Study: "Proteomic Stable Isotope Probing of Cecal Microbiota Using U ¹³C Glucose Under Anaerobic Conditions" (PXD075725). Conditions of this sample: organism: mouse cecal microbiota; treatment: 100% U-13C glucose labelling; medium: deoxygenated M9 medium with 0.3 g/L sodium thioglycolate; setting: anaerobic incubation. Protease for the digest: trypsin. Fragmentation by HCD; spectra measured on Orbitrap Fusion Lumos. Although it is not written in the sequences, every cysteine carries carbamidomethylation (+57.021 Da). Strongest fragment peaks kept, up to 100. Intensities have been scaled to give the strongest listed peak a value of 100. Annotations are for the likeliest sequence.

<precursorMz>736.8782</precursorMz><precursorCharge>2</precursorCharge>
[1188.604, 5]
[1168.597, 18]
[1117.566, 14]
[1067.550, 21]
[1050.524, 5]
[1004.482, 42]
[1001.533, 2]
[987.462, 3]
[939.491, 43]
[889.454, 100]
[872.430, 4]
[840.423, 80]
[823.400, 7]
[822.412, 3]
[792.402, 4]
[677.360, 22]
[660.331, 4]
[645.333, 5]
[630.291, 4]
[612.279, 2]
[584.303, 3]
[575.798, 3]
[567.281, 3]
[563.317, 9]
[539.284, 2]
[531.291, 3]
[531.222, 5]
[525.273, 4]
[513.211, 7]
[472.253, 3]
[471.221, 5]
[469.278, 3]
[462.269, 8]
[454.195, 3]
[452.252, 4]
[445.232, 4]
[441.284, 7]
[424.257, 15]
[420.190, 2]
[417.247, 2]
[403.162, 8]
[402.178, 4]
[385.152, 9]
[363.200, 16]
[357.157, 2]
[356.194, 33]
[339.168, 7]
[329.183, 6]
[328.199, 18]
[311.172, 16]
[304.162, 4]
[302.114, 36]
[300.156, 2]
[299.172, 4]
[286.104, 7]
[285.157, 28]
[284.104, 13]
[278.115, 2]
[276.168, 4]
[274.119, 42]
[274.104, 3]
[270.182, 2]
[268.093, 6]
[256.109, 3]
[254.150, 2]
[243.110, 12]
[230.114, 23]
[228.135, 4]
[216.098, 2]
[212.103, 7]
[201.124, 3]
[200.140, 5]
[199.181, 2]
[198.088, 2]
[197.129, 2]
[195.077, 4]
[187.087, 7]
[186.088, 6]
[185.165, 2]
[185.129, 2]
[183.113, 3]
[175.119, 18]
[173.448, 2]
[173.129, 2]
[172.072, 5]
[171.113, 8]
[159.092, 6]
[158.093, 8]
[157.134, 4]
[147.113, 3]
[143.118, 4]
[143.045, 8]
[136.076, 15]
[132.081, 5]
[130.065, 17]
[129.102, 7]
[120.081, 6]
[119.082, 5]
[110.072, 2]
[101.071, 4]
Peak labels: 175.119 y1+ +R; 304.162 y2+ +E; 417.247 y3+ +L; 531.291 y4+ +N; 645.333 y5+ +N; 792.402 y6+ +F; 889.454 y7+ +P; 445.232 y7++; 1004.482 y8+ +D; 1117.566 y9+ +I; 1188.604 y10+ +A; 171.113 b2+ +LG; 285.157 b3+ +N; 356.194 b4+ +A; 469.278 b5+ +I; 584.303 b6+ +D; 158.093 y1-NH3+; 872.430 y7-NH3+; 987.462 y8-NH3+; 339.168 b4-NH3+; 452.252 b5-NH3+; 567.281 b6-NH3+; 143.118 a2+; 328.199 a4+; 441.284 a5+; 243.110 internal-GNA; 299.172 internal-NAI; 300.156 internal-AID; 471.221 internal-NNLE; 120.081 imm F
Proposed peptide: LGNAIDPFNNLER
Certainty: 99%
Other contenders: none
Modifications: none; Residues whose order the peaks leave open: L1-G2